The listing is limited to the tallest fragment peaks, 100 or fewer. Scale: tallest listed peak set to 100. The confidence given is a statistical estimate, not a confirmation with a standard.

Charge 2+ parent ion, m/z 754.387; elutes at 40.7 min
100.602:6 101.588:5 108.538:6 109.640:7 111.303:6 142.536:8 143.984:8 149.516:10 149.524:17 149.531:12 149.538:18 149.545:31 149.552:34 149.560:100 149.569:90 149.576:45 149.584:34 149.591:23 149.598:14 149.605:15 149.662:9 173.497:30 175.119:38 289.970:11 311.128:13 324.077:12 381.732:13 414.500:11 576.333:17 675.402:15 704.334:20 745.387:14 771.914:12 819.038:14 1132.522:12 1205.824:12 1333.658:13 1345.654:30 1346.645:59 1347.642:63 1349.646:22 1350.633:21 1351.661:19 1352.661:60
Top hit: [+304.2071]-AEAVESAQAGDR
Reliability: 90%
Next best: -
Modified residues: a TMTpro tag on the N-terminus
Formula: C55[13C]7H103N17[15N]2O24
Monoisotopic mass: 1506.7599 Da
Matched intensity: 13%
Backbone bonds with an ion: 5 of 11
Species: Mus musculus
Order not fixed by the main ion series: E2-A3, S6-D11
Assignments: y1 175.119 | b3 576.333 | b4 675.402 | y7 704.334 | p-H2O++ 745.387 | y11 1132.522 | b11 1333.658

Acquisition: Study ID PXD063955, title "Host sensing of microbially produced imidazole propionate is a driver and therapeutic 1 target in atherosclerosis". Taxon: Mus musculus. Enzyme used for proteolysis: trypsin. MS instrument: Orbitrap Fusion | fragmentation: HCD.